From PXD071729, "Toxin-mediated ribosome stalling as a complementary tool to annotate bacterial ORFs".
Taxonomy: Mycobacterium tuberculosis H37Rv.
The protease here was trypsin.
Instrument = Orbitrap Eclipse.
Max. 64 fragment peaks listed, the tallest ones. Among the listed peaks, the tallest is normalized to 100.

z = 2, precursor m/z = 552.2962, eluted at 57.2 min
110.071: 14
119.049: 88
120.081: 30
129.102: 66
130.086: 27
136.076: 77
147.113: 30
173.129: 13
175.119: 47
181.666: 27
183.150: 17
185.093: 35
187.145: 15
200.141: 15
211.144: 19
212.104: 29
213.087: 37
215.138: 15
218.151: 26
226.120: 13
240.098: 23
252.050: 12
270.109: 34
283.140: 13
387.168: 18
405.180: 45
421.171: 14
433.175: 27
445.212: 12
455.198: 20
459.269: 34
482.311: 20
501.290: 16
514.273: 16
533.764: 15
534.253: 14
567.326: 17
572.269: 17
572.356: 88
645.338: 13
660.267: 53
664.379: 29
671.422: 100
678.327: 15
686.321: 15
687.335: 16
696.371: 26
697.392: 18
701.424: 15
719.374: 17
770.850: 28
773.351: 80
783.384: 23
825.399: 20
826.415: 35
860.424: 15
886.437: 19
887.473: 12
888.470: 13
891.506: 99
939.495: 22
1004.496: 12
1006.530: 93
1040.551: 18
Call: PDGYVLVQGR
Assignment confidence: 0.99
PTMs: none; Calculated mass: 1102.5771 Da; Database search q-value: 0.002; Protein's organism: Mycobacterium tuberculosis; Precursor neutral mass: 1102.578 Da
Peak assignments:
y6+: 671.422
y8+: 891.506
y9+: 1006.530
y5+: 572.356
imm(Y): 136.076
y1+: 175.119
a4+: 405.180
b2+: 213.087
a2+: 185.093
y4+: 459.269
b3+: 270.109
b4+: 433.175